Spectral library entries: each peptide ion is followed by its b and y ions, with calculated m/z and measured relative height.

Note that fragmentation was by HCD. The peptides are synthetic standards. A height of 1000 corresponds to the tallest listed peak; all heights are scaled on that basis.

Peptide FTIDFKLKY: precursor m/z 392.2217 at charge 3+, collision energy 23
182.081 | 158 [y1]
249.123 | 241 [b2]
310.176 | 41 [y2]
349.715 | 1000 [y5^2+]
362.207 | 9 [b3]
407.229 | 89 [y6^2+]
423.260 | 93 [y3]
463.771 | 660 [y7^2+]
477.234 | 175 [b4]
497.292 | 13 [b8^2+]
514.295 | 972 [y8^2+]
551.355 | 56 [y4]
698.424 | 106 [y5]
813.451 | 391 [y6]
926.535 | 12 [y7]

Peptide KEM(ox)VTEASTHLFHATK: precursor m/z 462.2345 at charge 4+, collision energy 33
147.113 | 1000 [y1]
248.160 | 494 [y2]
258.145 | 113 [b2]
303.152 | 270 [b5^2+]
319.198 | 361 [y3]
358.708 | 83 [y6^2+]
371.533 | 107 [y10^3+]
405.180 | 663 [b3]
427.238 | 592 [y7^2+]
456.257 | 382 [y4]
477.761 | 300 [y8^2+]
504.249 | 764 [b4]
521.277 | 637 [y9^2+]
556.796 | 915 [y10^2+]
603.325 | 542 [y5]
621.317 | 471 [y11^2+]
716.409 | 469 [y6]
734.339 | 247 [b6]
853.468 | 257 [y7]

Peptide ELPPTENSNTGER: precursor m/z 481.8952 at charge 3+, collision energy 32
175.119 | 1000 [y1]
231.619 | 106 [y4^2+]
243.134 | 348 [b2]
304.162 | 175 [y2]
361.183 | 863 [y3]
389.178 | 323 [y7^2+]
462.231 | 528 [y4]
552.749 | 178 [y10^2+]
576.274 | 261 [y5]
601.276 | 678 [y11^2+]
663.306 | 202 [y6]
777.349 | 112 [y7]
1007.439 | 115 [y9]

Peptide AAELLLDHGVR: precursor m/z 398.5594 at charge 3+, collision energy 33
143.081 | 379 [b2]
175.119 | 162 [y1]
234.638 | 239 [y4^2+]
272.124 | 66 [b3]
274.187 | 31 [y2]
292.151 | 172 [y5^2+]
331.209 | 278 [y3]
348.693 | 294 [y6^2+]
385.208 | 10 [b4]
405.235 | 288 [y7^2+]
461.777 | 96 [y8^2+]
468.268 | 1000 [y4]
526.298 | 21 [y9^2+]
561.817 | 10 [y10^2+]
583.295 | 497 [y5]
696.379 | 481 [y6]
809.463 | 256 [y7]
922.547 | 45 [y8]

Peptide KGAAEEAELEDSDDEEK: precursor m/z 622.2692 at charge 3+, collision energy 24
147.113 | 39 [y1]
257.161 | 4 [b3]
276.155 | 35 [y2]
293.645 | 13 [b6^2+]
328.198 | 20 [b4]
329.164 | 43 [b7^2+]
361.646 | 26 [y6^2+]
393.685 | 135 [b8^2+]
405.198 | 23 [y3]
419.159 | 54 [y7^2+]
450.227 | 123 [b9^2+]
457.241 | 45 [b5]
483.680 | 70 [y8^2+]
514.748 | 121 [b10^2+]
520.225 | 50 [y4]
540.222 | 215 [y9^2+]
572.262 | 60 [b11^2+]
586.283 | 120 [b6]
604.744 | 16 [y10^2+]
615.778 | 33 [b12^2+]
635.252 | 134 [y5]
640.262 | 8 [y11^2+]
657.320 | 224 [b7]
673.291 | 3 [b13^2+]
722.284 | 260 [y6]
730.805 | 10 [b14^2+]
786.363 | 1000 [b8]
795.326 | 11 [b15^2+]
837.311 | 772 [y7]
859.847 | 9 [b16^2+]
899.447 | 378 [b9]
966.353 | 476 [y8]
1028.490 | 49 [b10]
1079.438 | 118 [y9]
1143.516 | 10 [b11]
1208.480 | 15 [y10]

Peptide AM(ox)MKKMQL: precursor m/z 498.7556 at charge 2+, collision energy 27
132.102 | 143 [y1]
219.080 | 453 [b2]
260.160 | 109 [y2]
350.120 | 108 [b3]
389.719 | 107 [y6^2+]
391.201 | 57 [y3]
433.208 | 614 [b7^2+]
463.237 | 594 [y7^2+]
519.296 | 264 [y4]
606.310 | 162 [b5]
647.391 | 274 [y5]
737.351 | 198 [b6]
778.431 | 1000 [y6]

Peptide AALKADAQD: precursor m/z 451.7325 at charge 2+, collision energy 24
134.045 | 593 [y1]
143.081 | 928 [b2]
256.166 | 120 [b3]
262.103 | 118 [y2]
321.184 | 159 [b7^2+]
333.140 | 52 [y3]
380.695 | 62 [y7^2+]
384.261 | 49 [b4]
385.214 | 274 [b8^2+]
416.214 | 25 [y8^2+]
455.298 | 67 [b5]
570.325 | 315 [b6]
641.362 | 1000 [b7]
647.299 | 212 [y6]
760.384 | 521 [y7]
769.420 | 370 [b8]
831.421 | 58 [y8]

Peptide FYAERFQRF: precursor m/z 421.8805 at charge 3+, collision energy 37
166.086 | 172 [y1]
311.139 | 27 [b2]
322.187 | 73 [y2]
377.211 | 178 [y5^2+]
441.733 | 77 [y6^2+]
450.246 | 236 [y3]
477.251 | 1000 [y7^2+]
549.778 | 12 [b8^2+]
558.783 | 744 [y8^2+]
597.314 | 283 [y4]
667.320 | 31 [b5]
814.388 | 15 [b6]

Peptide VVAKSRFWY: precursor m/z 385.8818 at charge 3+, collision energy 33
182.081 | 288 [y1]
199.144 | 97 [b2]
270.181 | 15 [b3]
321.208 | 19 [b6^2+]
368.160 | 37 [y2]
443.732 | 197 [y6^2+]
479.251 | 184 [y7^2+]
528.785 | 90 [y8^2+]
641.409 | 18 [b6]
671.330 | 84 [y4]
758.362 | 1000 [y5]
886.457 | 411 [y6]
957.494 | 281 [y7]

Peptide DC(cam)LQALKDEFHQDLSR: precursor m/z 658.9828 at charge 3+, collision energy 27
175.119 | 107 [y1]
262.151 | 49 [y2]
276.065 | 747 [b2]
375.235 | 175 [y3]
378.193 | 318 [y6^2+]
389.149 | 216 [b3]
451.728 | 351 [y7^2+]
490.262 | 214 [y4]
516.249 | 219 [y8^2+]
517.208 | 105 [b4]
573.762 | 160 [y9^2+]
588.245 | 159 [b5]
618.321 | 497 [y5]
637.810 | 391 [y10^2+]
679.314 | 142 [b11^2+]
694.352 | 618 [y11^2+]
701.329 | 85 [b6]
729.870 | 1000 [y12^2+]
743.343 | 85 [b12^2+]
755.379 | 222 [y6]
793.900 | 665 [y13^2+]
800.857 | 137 [b13^2+]
850.442 | 772 [y14^2+]
857.399 | 31 [b14^2+]
900.915 | 21 [b15^2+]
902.448 | 87 [y7]
944.451 | 99 [b8]
1031.490 | 40 [y8]
1146.517 | 84 [y9]
1220.562 | 99 [b10]
1274.612 | 24 [y10]

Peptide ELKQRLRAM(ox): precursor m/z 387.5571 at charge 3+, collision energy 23
166.053 | 447 [y1]
331.692 | 115 [y5^2+]
395.721 | 579 [y6^2+]
459.769 | 1000 [y7^2+]
498.309 | 311 [b8^2+]
506.276 | 119 [y4]
516.311 | 184 [y8^2+]

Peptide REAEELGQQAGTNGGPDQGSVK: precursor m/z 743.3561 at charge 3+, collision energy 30
147.113 | 258 [y1]
365.690 | 131 [y7^2+]
390.235 | 165 [y4]
393.193 | 149 [b7^2+]
457.222 | 221 [b8^2+]
486.231 | 158 [b4]
518.293 | 250 [y5]
521.252 | 456 [b9^2+]
556.770 | 385 [b10^2+]
615.273 | 769 [b5]
728.357 | 1000 [b6]
730.373 | 365 [y7]
785.379 | 455 [b7]
787.394 | 415 [y8]
844.416 | 696 [y9]
913.437 | 809 [b8]
958.459 | 496 [y10]
1041.478 | 402 [b21^2+]
1041.496 | 402 [b9]
1059.506 | 156 [y11]
1112.533 | 290 [b10]
1116.528 | 710 [y12]
1169.555 | 394 [b11]
1187.565 | 208 [y13]

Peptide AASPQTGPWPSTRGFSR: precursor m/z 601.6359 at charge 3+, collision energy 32
143.081 | 110 [b2]
175.119 | 50 [y1]
230.114 | 74 [b3]
327.166 | 53 [b4]
362.198 | 5 [y6^2+]
405.714 | 13 [y7^2+]
409.219 | 4 [y3]
454.241 | 177 [y8^2+]
466.241 | 17 [y4]
547.281 | 30 [y9^2+]
556.273 | 10 [b6]
595.807 | 252 [y10^2+]
624.318 | 532 [y11^2+]
674.841 | 1000 [y12^2+]
738.871 | 328 [y13^2+]
771.378 | 5 [b15^2+]
787.397 | 478 [y14^2+]
830.913 | 133 [y15^2+]
866.432 | 17 [y16^2+]
907.474 | 11 [y8]